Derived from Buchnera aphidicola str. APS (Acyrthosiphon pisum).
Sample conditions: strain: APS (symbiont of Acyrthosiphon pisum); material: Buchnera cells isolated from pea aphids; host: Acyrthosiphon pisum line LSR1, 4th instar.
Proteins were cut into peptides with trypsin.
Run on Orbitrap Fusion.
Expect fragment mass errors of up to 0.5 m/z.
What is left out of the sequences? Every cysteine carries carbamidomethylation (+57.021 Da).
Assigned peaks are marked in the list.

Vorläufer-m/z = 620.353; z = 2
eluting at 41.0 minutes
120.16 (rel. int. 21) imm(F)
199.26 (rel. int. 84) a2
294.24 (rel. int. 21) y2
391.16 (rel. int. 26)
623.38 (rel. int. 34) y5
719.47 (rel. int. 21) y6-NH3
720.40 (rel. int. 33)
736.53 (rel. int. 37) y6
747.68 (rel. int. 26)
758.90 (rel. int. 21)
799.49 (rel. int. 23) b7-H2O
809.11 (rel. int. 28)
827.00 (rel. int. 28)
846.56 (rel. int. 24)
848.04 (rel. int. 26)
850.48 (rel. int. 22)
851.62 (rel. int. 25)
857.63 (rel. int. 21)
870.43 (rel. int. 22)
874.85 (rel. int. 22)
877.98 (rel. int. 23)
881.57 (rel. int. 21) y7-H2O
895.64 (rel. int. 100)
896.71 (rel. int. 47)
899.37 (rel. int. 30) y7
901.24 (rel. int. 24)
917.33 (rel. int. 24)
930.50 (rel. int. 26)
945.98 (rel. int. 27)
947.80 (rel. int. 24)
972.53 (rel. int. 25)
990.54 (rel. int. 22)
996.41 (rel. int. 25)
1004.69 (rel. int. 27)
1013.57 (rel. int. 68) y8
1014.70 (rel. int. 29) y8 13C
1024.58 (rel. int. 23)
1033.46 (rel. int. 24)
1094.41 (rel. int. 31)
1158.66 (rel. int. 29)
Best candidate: LINYLVTEFK
Reliability: firm
Modified residues: none | Elemental formula: C60H94N12O16 | Protein match: Chaperone protein DnaK (dnaK, O32464) | Location: 236-245 | Precursor neutral mass: 1238.691 Da | Order taken from the database: V6-E8, F9-K10